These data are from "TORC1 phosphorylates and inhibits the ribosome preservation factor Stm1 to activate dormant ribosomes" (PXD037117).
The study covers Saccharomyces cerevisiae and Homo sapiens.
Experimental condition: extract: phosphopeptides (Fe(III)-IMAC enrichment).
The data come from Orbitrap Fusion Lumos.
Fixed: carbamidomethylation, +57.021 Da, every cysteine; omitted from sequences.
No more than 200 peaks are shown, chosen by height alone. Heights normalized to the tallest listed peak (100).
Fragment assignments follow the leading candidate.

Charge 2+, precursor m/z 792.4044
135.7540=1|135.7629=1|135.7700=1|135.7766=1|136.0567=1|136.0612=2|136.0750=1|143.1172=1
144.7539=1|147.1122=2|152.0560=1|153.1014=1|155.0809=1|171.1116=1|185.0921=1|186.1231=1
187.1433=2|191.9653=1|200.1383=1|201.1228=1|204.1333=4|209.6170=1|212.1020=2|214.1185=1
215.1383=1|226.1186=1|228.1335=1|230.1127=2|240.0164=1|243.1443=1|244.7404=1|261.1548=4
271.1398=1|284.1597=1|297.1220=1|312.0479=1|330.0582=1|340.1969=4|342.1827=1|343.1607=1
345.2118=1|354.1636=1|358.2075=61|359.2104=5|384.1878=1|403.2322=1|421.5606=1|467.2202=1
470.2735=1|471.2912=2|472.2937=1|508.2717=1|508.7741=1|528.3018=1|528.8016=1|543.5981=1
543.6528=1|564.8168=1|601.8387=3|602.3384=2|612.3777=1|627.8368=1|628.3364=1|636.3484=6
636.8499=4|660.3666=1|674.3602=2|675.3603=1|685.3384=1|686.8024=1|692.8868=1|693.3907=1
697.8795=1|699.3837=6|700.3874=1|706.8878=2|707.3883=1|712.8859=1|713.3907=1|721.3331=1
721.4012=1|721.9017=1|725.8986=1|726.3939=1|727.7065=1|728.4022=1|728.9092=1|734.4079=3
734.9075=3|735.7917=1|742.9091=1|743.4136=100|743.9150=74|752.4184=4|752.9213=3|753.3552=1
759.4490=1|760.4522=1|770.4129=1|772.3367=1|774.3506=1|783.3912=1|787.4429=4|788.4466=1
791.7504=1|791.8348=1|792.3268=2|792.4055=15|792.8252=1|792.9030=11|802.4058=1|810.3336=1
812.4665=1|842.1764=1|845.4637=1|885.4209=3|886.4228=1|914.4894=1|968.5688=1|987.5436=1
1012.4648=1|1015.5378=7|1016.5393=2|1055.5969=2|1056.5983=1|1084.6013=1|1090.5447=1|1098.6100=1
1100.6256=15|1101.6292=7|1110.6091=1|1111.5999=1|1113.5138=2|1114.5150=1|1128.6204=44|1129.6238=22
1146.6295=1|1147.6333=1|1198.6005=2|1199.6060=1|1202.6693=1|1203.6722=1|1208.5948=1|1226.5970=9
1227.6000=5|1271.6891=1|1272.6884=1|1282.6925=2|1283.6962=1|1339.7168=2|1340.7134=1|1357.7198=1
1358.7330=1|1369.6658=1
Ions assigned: 147.1122 y1 | 204.1333 y2 | 261.1548 y3 | 358.2075 y4 | 471.2912 y5 | 699.3837 y7 | 812.4665 y8 | 968.5688 y9 | 1055.5969 y10 | 528.3018 y10(2+) | 1202.6693 y11 | 601.8387 y11(2+) | 1369.6658 y12 | 685.3384 y12(2+) | 215.1383 b2 | 772.3367 b6 | 885.4209 b7 | 1113.5138 b9 | 1226.5970 b10 | 186.1231 y2-H2O | 243.1443 y3-H2O | 340.1969 y4-H2O | 1271.6891 y12-H3PO4 | 636.3484 y12-H3PO4(2+) | 692.8868 y13-H3PO4(2+) | 284.1597 b3-H3PO4 | 674.3602 b6-H3PO4 | 787.4429 b7-H3PO4 | 1015.5378 b9-H3PO4 | 508.2717 b9-H3PO4(2+) | 1128.6204 b10-H3PO4 | 1208.5948 b10-H2O | 564.8168 b10-H3PO4(2+) | 1282.6925 b12-H3PO4 | 1339.7168 b13-H3PO4 | 187.1433 a2 | 1198.6005 a10 | 743.4136 precursor-H3PO4(2+) | 783.3912 precursor-H2O(2+) | 792.4055 precursor(2+) | 155.0809 internal PG | 212.1020 internal PGG | 342.1827 internal IPM | 359.2104 y4 iso1 | 472.2937 y5 iso1 | 508.7741 b9-H3PO4(2+) iso1 | 528.8016 y10(2+) iso1 | 602.3384 y11(2+) iso1 | 636.8499 y12-H3PO4(2+) iso1 | 675.3603 b6-H3PO4 iso1 | 693.3907 y13-H3PO4(2+) iso1 | 700.3874 y7 iso1 | 743.9150 precursor-H3PO4(2+) iso1 | 788.4466 b7-H3PO4 iso1 | 792.9030 precursor(2+) iso1 | 886.4228 b7 iso1 | 1016.5393 b9-H3PO4 iso1 | 1056.5983 y10 iso1 | 1114.5150 b9 iso1 | 1129.6238 b10-H3PO4 iso1 | 1199.6060 a10 iso1 | 1203.6722 y11 iso1 | 1227.6000 b10 iso1 | 1272.6884 y12-H3PO4 iso1 | 1283.6962 b12-H3PO4 iso1 | 1340.7134 b13-H3PO4 iso1
Peptide: TLS(ph)FSRIPMIPGGK, firm
Modifications: phosphorylation on S3
Formula: C68H115N18O21PS
Calculated mass: 1582.7943 Da
Backbone bonds with an ion: 11 of 13
Neutral mass: 1582.794 Da